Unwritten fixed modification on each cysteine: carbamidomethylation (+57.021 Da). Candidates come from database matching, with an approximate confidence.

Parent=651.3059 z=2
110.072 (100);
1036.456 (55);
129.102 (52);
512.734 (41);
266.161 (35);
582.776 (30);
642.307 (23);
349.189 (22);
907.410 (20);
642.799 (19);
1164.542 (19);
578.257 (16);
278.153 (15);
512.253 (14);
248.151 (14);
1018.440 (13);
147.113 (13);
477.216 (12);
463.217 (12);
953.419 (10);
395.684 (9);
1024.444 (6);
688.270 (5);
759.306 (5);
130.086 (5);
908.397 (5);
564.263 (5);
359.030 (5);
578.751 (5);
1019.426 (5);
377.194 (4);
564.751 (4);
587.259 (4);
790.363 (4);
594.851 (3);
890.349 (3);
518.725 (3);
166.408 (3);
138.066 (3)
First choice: HKESGNHYAMK (confident)
Precursor error: -0.8 ppm
Cleavages seen: 7 of 10
Protein: cAMP-dependent protein kinase catalytic subunit alpha (Prkaca, P05132)
Location: 63-73
Precursor neutral mass: 1300.597 Da
Residues whose order the peaks leave open: S4-H7
Assignments: {"147.113": "y1+", "278.153": "y2+", "349.189": "y3+", "512.253": "y4+", "907.410": "y8+", "1036.456": "y9+", "518.725": "y9++", "1164.542": "y10+", "582.776": "y10++", "266.161": "b2+", "790.363": "b7+", "395.684": "b7++", "953.419": "b8+", "477.216": "b8++", "1024.444": "b9+", "512.734": "b9++", "578.257": "b10++", "129.102": "y1-H2O+", "130.086": "y1-NH3+", "1018.440": "y9-H2O+", "1019.426": "y9-NH3+", "248.151": "b2-H2O+", "377.194": "b3-H2O+", "642.307": "precursor-H2O++", "642.799": "precursor-NH3++", "110.072": "H immonium"}

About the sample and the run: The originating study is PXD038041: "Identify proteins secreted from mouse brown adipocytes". The material is from Mus musculus. The study looked for proteins secreted by brown adipocytes that could drive browning of white fat. Serum-free conditioned medium from differentiated immortalized mouse brown adipocytes was concentrated and profiled by gel-based LC-MS/MS proteomics to catalogue secreted proteins. Sample conditions: strain: immortalized brown preadipocytes; material: conditioned medium of differentiated brown adipocytes; medium: serum-free medium, 24 h; extract: 3-kDa concentrated secreted proteins, in-gel tryptic digest. Peptides were generated by digestion with trypsin. Note that the instrument was Q Exactive.